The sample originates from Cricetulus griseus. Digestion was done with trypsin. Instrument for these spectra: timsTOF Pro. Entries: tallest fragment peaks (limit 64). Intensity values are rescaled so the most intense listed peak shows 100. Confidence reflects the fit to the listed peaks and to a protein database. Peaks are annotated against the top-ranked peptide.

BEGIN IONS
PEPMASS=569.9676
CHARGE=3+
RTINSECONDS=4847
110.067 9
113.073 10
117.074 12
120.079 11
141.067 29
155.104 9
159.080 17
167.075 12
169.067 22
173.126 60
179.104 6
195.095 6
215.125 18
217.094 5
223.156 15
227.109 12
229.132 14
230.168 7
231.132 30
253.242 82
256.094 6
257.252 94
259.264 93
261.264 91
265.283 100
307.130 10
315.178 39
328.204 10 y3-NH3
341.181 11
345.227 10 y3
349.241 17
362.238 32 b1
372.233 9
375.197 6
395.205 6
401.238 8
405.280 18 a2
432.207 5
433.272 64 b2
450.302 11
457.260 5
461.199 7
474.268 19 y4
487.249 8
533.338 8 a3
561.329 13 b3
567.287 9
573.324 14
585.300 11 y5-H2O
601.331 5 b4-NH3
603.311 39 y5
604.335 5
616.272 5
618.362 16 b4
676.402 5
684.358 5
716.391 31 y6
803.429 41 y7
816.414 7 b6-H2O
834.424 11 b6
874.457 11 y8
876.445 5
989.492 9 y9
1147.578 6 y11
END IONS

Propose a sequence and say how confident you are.
[TMTpro]-GAQGTDASLEELGR, 99%

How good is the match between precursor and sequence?
Taking 569.9659 as the calculated m/z, the error equals +2.9 ppm.

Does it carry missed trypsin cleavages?
Count: 0.